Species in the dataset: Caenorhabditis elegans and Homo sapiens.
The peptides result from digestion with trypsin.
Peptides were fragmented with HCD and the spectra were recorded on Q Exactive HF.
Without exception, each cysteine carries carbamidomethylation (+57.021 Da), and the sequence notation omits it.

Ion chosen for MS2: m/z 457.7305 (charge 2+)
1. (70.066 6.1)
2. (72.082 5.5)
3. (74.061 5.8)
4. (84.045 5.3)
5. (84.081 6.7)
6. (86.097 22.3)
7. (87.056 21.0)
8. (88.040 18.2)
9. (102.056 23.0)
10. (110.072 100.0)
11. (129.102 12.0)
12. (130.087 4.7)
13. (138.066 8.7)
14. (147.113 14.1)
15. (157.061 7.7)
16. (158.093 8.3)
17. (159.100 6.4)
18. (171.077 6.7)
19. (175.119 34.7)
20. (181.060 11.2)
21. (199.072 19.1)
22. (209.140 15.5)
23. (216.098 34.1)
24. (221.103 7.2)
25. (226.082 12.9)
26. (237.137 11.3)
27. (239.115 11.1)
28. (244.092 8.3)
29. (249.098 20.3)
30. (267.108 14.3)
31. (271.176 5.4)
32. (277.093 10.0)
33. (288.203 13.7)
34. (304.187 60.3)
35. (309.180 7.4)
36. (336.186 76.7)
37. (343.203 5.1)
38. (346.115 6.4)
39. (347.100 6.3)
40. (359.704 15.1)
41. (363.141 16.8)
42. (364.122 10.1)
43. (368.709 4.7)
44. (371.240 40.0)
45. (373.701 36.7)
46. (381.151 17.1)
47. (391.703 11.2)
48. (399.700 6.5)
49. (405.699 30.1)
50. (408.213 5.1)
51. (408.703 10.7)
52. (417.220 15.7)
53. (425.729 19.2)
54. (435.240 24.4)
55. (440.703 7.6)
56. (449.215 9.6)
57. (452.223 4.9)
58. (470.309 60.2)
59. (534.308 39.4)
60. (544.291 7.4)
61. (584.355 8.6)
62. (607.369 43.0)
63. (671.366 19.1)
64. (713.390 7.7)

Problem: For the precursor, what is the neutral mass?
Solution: Subtract 1.00728 from the m/z and multiply the result by 2: 913.446 Da.

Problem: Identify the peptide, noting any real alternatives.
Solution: NEHVM[+15.9949]IR 99%

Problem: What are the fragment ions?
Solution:
175.119: y1 +R
288.203: y2 +I
435.240: y3 +M[+15.9949]
534.308: y4 +V
671.366: y5 +H
336.186: y5 2+
244.092: b2 +NE
381.151: b3 +H
158.093: y1-NH3
271.176: y2-NH3
371.240: y3-CH4SO
470.309: y4-CH4SO
607.369: y5-CH4SO
304.187: y5-CH4SO 2+
391.703: y6-H2O 2+
226.082: b2-H2O
363.141: b3-H2O
364.122: b3-NH3
87.056: a1
216.098: a2
425.729: parent-CH4SO 2+
449.215: parent-NH3 2+
209.140: HV-CO internal
237.137: HV internal
239.115: EH-CO internal
249.098: EH-H2O internal
267.108: EH internal
72.082: imm(V)
84.045: imm(E-H2O)
86.097: imm(L/I)
102.056: imm(E)
110.072: imm(H)

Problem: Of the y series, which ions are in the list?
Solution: y1, y2, y3, y4 and y5.

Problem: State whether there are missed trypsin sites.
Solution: None.

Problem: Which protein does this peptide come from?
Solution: Eukaryotic translation initiation factor 5A-1 (iff-1, P34563, Caenorhabditis elegans), residues 32 to 38.